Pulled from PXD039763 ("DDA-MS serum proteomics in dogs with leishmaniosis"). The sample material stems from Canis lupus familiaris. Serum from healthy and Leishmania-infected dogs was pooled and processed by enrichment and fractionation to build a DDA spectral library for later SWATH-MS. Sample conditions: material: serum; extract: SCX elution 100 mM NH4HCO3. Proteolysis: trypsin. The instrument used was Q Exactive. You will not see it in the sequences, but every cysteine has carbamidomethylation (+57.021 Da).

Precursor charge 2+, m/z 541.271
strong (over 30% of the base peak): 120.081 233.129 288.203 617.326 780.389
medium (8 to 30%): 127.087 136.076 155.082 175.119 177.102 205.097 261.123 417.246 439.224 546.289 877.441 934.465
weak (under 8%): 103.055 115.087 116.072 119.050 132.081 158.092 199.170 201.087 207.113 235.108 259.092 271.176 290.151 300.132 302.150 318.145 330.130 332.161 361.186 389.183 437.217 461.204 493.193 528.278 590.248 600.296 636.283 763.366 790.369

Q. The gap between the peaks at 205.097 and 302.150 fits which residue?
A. The residue mass of proline (P) is 97.053, which matches the gap of 97.053.

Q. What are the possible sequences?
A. FGPYAEELR
Confidence: 0.99

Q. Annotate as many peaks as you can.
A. immonium F at 120.081 | GP-CO internal at 127.087 | immonium Y at 136.076 | GP internal at 155.082 | y1-NH3+ at 158.092 | y1+ at 175.119 | a2+ at 177.102 | AE internal at 201.087 | b2+ at 205.097 | YA-CO internal at 207.113 | PY-CO internal at 233.129 | YA internal at 235.108 | EE internal at 259.092 | PY internal at 261.123 | y2-NH3+ at 271.176 | y2+ at 288.203 | b3+ at 302.150 | GPY internal at 318.145 | AEE internal at 330.130 | PYA internal at 332.161 | GPYA internal at 389.183 | y3+ at 417.246 | y7++ at 439.224 | PYAE internal at 461.204 | YAEE internal at 493.193 | y4-H2O+ at 528.278 | y4+ at 546.289 | PYAEE internal at 590.248 | y5-NH3+ at 600.296 | y5+ at 617.326 | y6-NH3+ at 763.366 | y6+ at 780.389 | y7+ at 877.441 | y8+ at 934.465